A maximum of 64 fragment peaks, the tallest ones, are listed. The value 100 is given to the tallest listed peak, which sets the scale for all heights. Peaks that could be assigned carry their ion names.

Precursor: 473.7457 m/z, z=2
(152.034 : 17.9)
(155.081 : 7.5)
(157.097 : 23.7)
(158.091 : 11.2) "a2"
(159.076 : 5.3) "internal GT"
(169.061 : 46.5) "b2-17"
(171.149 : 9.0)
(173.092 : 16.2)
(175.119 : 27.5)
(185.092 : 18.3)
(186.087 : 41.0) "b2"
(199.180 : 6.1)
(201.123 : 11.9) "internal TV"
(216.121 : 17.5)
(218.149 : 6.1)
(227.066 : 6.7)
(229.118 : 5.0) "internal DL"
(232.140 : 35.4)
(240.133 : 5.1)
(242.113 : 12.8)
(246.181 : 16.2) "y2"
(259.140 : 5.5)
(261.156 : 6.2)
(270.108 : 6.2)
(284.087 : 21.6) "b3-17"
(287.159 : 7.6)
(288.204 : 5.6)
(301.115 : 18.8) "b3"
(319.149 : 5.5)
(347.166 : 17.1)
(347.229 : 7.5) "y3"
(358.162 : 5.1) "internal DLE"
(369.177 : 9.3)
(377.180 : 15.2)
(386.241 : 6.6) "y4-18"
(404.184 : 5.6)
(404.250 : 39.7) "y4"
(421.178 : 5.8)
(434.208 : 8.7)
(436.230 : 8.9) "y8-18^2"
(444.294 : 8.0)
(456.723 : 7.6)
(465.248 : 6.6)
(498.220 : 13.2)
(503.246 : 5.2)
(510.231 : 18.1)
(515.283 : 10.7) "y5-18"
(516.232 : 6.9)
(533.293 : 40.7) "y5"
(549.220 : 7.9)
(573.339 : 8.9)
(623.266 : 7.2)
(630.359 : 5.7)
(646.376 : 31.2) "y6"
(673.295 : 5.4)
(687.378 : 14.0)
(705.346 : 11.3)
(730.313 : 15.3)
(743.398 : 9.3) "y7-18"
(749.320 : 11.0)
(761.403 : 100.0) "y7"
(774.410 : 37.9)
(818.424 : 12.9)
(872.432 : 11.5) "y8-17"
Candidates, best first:
#1 GQDLEGTVK (99%)
PTMs: none; Elemental formula: C39H67N11O16; Bond coverage: 6 of 8

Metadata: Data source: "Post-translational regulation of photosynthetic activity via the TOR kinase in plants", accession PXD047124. The sample was taken from Nicotiana benthamiana. Sample conditions: material: leaf; treatment: biotin labelling; time: 2 h; extract: streptavidin enrichment of biotinylated proteins. Digestion protease: trypsin. The mass spectrometer used was Q Exactive, with HCD as the fragmentation method.